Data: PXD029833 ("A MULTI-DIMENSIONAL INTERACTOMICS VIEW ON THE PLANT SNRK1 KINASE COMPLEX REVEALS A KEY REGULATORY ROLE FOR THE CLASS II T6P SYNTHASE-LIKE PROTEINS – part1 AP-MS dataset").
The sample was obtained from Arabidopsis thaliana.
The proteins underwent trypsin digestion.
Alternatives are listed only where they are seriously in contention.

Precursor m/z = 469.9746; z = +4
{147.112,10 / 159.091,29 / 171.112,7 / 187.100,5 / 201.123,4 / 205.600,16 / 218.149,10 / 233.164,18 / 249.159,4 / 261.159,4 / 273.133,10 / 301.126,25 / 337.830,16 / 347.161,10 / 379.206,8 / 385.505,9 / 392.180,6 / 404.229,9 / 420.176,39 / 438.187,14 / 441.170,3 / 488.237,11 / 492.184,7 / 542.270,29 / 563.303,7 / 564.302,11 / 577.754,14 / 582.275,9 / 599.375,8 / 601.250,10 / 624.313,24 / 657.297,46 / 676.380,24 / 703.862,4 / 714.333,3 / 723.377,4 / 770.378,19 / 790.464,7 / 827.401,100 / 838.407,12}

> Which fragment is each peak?
b3-H2O 420.176, Imm-W 159.091, b2 301.126, y5 624.313, b9 2+ 577.754, b3 438.187, y7 838.407, y8 2+ 488.237, a2 273.133, b8 3+ 347.161, y1 147.112, y2 218.149, b4 601.250, y10 2+ 582.275, y3 404.229, b9 3+ 385.505, b6-H2O 2+ 392.180, y6 723.377, y2-NH3 201.123, int STHD 441.170, b5 714.333

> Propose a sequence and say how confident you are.
#1 HYHYISTHDVGYWAK [0.99]

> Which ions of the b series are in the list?
b2, b3, b4, b5, b8 and b9.

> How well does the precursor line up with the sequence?
m/z calculated: 469.9746. Resulting error: 0.0 ppm.

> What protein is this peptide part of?
Probable alpha,alpha-trehalose-phosphate synthase [UDP-forming] 8 (TPS8, Q0WUI9), residues 519 to 533 (not unique: other genes encoding it, 3).